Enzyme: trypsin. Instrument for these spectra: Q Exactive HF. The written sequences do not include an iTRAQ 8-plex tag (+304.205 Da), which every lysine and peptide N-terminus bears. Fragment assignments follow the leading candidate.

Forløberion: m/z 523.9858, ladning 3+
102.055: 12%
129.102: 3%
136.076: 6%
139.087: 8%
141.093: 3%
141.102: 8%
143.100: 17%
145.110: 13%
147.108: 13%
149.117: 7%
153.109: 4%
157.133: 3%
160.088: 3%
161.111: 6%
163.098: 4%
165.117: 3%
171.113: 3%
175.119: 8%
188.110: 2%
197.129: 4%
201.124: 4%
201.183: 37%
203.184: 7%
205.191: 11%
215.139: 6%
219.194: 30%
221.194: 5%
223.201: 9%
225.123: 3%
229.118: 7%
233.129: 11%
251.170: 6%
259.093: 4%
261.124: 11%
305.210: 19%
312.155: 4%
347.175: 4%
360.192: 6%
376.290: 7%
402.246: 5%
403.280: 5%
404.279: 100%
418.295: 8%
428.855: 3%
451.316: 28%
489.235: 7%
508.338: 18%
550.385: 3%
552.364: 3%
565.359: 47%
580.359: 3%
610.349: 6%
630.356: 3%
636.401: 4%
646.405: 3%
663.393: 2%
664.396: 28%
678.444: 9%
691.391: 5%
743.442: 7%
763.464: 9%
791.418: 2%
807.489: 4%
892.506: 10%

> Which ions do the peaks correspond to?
{"y1 +K": 451.316, "y2 +G": 508.338, "y3 +G": 565.359, "y4 +L": 678.444, "y5 +E": 807.489, "b1 +V": 404.279, "b3 +PY": 664.396, "b4 +V": 763.464, "b5 +E": 892.506, "a3": 636.401, "int LG": 171.113, "int VE-CO": 201.124, "int VE": 229.118, "int PY-CO": 233.129, "int PY": 261.124, "int PYV": 360.192, "int PYVE": 489.235, "Imm-E": 102.055, "Imm-Y": 136.076, "cleaved tag": 305.210}

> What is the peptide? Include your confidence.
VPYVELGGK [secure]

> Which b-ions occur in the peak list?
b1, b3, b4 and b5.

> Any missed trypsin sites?
None present.